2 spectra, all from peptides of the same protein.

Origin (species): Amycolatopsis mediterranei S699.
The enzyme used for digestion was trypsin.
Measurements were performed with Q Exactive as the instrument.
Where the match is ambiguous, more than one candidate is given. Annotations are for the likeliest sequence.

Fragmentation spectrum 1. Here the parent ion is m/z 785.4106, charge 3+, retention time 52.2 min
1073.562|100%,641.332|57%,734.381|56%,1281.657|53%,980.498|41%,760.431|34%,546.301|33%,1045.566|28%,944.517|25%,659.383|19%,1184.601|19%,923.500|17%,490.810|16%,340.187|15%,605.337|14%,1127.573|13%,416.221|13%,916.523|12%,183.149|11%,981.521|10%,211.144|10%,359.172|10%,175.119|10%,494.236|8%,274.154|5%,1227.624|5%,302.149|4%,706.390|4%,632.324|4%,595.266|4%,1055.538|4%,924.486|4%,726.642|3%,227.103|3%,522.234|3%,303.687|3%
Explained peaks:
m/z 175.119: y1
m/z 183.149: int. PL-CO
m/z 211.144: int. PL
m/z 227.103: int. EP
m/z 302.149: int. PGF
m/z 340.187: int. IEP
m/z 359.172: int. PGFG
m/z 416.221: b7^2
m/z 522.234: int. PGFGY
m/z 546.301: y5
m/z 605.337: b5
m/z 632.324: y12-H2O^2
m/z 641.332: y12^2
m/z 659.383: y6
m/z 706.390: a6
m/z 734.381: b6
m/z 760.431: y7
m/z 916.523: a8
m/z 923.500: y8
m/z 944.517: b8
m/z 1045.566: a9
m/z 1055.538: b9-H2O
m/z 1073.562: b9
m/z 1127.573: y10
m/z 1184.601: y11
m/z 1227.624: b11
m/z 1281.657: y12
Interpretation: SRFTIEPLEPGFGYTLGNSLR
Assignment confidence: confident
Competing matches: none

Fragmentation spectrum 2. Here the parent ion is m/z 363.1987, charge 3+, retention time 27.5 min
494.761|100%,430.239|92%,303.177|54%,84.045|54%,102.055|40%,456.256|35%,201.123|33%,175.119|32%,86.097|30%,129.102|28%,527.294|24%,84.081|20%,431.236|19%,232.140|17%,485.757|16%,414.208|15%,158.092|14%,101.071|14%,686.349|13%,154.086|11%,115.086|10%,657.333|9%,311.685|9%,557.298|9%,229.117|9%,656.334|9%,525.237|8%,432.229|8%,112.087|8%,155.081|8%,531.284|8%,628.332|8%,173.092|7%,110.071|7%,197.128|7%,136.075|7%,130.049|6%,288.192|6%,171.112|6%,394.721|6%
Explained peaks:
m/z 84.045: imm E-H2O
m/z 101.071: imm Q
m/z 102.055: imm E
m/z 112.087: imm R-NH3
m/z 155.081: int. AT-H2O
m/z 158.092: y1-NH3
m/z 173.092: int. AT
m/z 175.119: y1
m/z 201.123: a2
m/z 229.117: b2
m/z 303.177: y2
m/z 394.721: y6^2
m/z 414.208: y3-H2O
m/z 430.239: y7^2
m/z 485.757: y8-H2O^2
m/z 494.761: y8^2
m/z 531.284: y4
m/z 557.298: b5
Interpretation: VEATRVEQR
Assignment confidence: confident
Competing matches: none
Probably co-isolated: LRADAEQAGR (3+, m/z 362.86): y2 232.140, y4 431.236, b4 456.256, b5 527.294, b6 656.334

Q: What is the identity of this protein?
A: DNA-directed RNA polymerase subunit alpha (rpoA, A0A9R0NRB7).

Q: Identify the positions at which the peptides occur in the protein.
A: SRFTIEPLEPGFGYTLGNSLR (19-39), VEATRVEQR (178-186).

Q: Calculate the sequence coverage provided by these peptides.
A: 8% coverage, from 30 of 356 residues.